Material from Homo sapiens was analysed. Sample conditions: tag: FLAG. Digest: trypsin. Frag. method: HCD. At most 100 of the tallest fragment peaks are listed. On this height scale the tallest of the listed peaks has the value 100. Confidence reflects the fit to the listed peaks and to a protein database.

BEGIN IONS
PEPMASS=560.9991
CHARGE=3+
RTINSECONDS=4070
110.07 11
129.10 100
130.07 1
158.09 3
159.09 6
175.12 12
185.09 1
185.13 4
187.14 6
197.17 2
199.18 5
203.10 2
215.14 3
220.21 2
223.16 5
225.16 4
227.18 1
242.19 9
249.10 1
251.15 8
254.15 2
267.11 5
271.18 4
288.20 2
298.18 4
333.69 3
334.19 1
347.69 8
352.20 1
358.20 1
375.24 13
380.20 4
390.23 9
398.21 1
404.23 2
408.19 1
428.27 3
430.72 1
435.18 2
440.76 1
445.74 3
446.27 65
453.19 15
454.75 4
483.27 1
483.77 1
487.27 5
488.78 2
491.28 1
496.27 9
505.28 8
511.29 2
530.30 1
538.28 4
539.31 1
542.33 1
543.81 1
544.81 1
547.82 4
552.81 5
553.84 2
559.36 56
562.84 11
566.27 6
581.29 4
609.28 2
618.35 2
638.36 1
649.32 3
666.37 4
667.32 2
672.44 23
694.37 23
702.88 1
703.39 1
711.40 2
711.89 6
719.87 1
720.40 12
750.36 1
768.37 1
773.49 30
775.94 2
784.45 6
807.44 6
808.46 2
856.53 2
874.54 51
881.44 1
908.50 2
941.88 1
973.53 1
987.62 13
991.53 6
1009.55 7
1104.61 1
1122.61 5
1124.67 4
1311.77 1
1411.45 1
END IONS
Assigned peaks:
m/z 110.07: imm H
m/z 158.09: y(1)-NH3
m/z 159.09: imm W
m/z 175.12: y(1)
m/z 185.09: internal TT-H2O
m/z 185.13: internal IA
m/z 187.14: internal IT-CO
m/z 199.18: internal LI-CO
m/z 203.10: internal TT
m/z 215.14: internal IT
m/z 223.16: internal HI-CO
m/z 225.16: b(2)-NH3
m/z 227.18: internal LI
m/z 242.19: b(2)
m/z 249.10: internal EH-H2O
m/z 251.15: internal HI
m/z 267.11: internal EH
m/z 271.18: y(2)-NH3
m/z 288.20: y(2)
m/z 334.19: internal HIT-H2O
m/z 347.69: b(5) 2+
m/z 352.20: internal HIT
m/z 358.20: y(3)-NH3
m/z 375.24: y(3)
m/z 380.20: internal EHI
m/z 404.23: b(6) 2+
m/z 428.27: b(3)
m/z 435.18: internal WEH-H2O
m/z 445.74: b(7)-H2O 2+
m/z 446.27: y(4)
m/z 453.19: internal WEH
m/z 454.75: b(7) 2+
m/z 496.27: b(8)-H2O 2+
m/z 505.28: b(8) 2+
m/z 542.33: y(5)-NH3
m/z 552.81: b(9)-H2O 2+
m/z 553.84: y(10)-H2O 2+
m/z 559.36: y(5)
m/z 562.84: y(10) 2+
m/z 581.29: internal KWEH
m/z 618.35: b(10) 2+
m/z 666.37: a(5)
m/z 672.44: y(6)
m/z 694.37: b(5)
m/z 711.40: y(12)-H2O 2+
m/z 711.89: y(12)-NH3 2+
m/z 720.40: y(12) 2+
m/z 773.49: y(7)
m/z 775.94: y(13)-NH3 2+
m/z 784.45: y(13) 2+
m/z 807.44: b(6)
m/z 856.53: y(8)-H2O
m/z 874.54: y(8)
m/z 908.50: b(7)
m/z 987.62: y(9)
m/z 991.53: b(8)-H2O
m/z 1009.55: b(8)
m/z 1104.61: b(9)-H2O
m/z 1122.61: b(9)
m/z 1124.67: y(10)
Interpretation: LKWEHITTLIASLR - 99%
Modifications: none | Molecular formula: C78H129N21O20 | Calculated mass: 1679.9723 Da | Precursor error: +1.9 ppm | Intensity explained: 74% | Bonds covered: 13 of 13 | Protein match: Mitogen-activated protein kinase kinase kinase 5 (MAP3K5, Q99683) | Location: 1082-1095 | Neutral mass: 1679.975 Da